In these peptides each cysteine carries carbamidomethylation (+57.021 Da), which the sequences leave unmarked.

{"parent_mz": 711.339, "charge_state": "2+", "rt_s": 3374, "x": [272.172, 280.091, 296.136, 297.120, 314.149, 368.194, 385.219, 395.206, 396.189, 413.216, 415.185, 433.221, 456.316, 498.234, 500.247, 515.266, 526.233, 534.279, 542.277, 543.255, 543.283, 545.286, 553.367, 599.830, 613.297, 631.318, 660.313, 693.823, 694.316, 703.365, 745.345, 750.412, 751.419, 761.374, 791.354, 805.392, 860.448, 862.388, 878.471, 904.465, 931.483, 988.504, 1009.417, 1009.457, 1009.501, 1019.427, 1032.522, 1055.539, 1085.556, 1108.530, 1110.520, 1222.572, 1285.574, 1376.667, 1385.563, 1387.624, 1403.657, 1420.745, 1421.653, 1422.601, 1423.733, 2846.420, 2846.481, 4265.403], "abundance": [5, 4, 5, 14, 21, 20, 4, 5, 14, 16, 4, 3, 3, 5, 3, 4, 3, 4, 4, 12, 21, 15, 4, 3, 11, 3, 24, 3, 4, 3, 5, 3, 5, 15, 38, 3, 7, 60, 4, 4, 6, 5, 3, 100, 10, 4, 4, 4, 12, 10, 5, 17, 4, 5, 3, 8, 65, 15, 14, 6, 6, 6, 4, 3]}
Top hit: QANVFAMDCIPR
Chance of being right: 99%
Close rivals: none
Mods: only the fixed ones
Monoisotopic mass: 1420.6591 Da
Matched intensity: 52%
Backbone bonds with an ion: 8 of 11
Measured neutral mass: 1420.663 Da
Order not fixed by the main ion series: Q1-A2, C9-I10, P11-R12
Peak identities:
* 272.172 = y2 +PR
* 545.286 = y4 +CI
* 660.313 = y5 +D
* 791.354 = y6 +M
* 862.388 = y7 +A
* 1009.457 = y8 +F
* 1108.530 = y9 +V
* 1222.572 = y10 +N
* 314.149 = b3 +QAN
* 413.216 = b4 +V
* 631.318 = b6 +FA
* 296.136 = b3-H2O
* 297.120 = b3-NH3
* 395.206 = b4-H2O
* 396.189 = b4-NH3
* 542.277 = b5-H2O
* 543.255 = b5-NH3
* 385.219 = a4

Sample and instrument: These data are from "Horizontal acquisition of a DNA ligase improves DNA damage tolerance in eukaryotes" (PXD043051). The sample is from Adineta vaga. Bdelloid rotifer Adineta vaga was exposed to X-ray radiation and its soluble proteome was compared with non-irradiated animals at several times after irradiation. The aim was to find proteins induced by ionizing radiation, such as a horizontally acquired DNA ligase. Recorded for this sample: material: whole animal soluble protein extract. Digestion: trypsin. Instrument = timsTOF Pro.